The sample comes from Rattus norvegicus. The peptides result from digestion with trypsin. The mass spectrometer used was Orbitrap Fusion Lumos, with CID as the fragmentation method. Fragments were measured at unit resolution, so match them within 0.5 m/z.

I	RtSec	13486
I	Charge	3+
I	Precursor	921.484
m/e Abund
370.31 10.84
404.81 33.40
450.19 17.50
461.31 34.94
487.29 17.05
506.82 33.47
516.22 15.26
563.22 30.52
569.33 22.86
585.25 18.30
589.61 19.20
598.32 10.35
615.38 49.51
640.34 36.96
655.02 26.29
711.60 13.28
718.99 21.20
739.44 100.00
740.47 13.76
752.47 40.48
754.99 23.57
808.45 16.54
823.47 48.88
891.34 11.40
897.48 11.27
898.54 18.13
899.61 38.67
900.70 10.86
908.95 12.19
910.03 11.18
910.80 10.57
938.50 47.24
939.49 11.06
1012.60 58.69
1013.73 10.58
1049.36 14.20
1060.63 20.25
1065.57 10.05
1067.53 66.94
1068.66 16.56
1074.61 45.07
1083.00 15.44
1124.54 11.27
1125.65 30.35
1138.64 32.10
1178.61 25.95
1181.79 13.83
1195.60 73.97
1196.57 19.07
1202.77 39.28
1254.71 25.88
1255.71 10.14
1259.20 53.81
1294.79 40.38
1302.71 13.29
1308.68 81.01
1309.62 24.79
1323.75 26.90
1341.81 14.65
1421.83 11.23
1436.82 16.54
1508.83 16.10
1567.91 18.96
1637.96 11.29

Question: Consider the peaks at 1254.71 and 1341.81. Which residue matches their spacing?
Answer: That is a gap of 87.10, so it matches serine (S) (residue mass 87.03).

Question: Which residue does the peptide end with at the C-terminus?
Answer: R = arginine.

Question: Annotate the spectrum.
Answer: [(487.29, "y4"), (615.38, "y5 +Q"), (752.47, "y6 +H"), (823.47, "y7 +A"), (938.50, "y8 +D"), (1067.53, "y9 +E"), (1195.60, "y10 +Q"), (1308.68, "y11 +L"), (655.02, "y11++"), (1421.83, "y12 +I"), (711.60, "y12++"), (1508.83, "y13 +S"), (754.99, "y13++"), (1637.96, "y14 +E"), (1181.79, "y21++"), (569.33, "b4"), (640.34, "b5 +A"), (739.44, "b6 +V"), (899.61, "b7 +C(+57.02)"), (506.82, "b8++ +L"), (1125.65, "b9 +L"), (1254.71, "b10 +E"), (1341.81, "b11 +S"), (1567.91, "b13 +IL"), (1074.61, "b18++"), (1138.64, "b19++ +Q"), (1202.77, "b20++ +Q"), (1259.20, "b21++ +I"), (1294.79, "b22++ +A"), (1178.61, "y10-NH3"), (1323.75, "b11-H2O"), (1436.82, "b12-H2O"), (718.99, "b12-H2O++"), (1065.57, "b18-H2O++"), (598.32, "y5-NH3 or y10++"), (1012.60, "b8 or y17++"), (740.47, "b6 isotope"), (900.70, "b7 isotope"), (939.49, "y8 isotope"), (1068.66, "y9 isotope"), (1196.57, "y10 isotope"), (1255.71, "b10 isotope"), (1309.62, "y11 isotope")]

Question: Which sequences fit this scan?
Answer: (+229.16)-GNPAAVC(+57.02)LLESILQEDAHQQIAR - high, 99%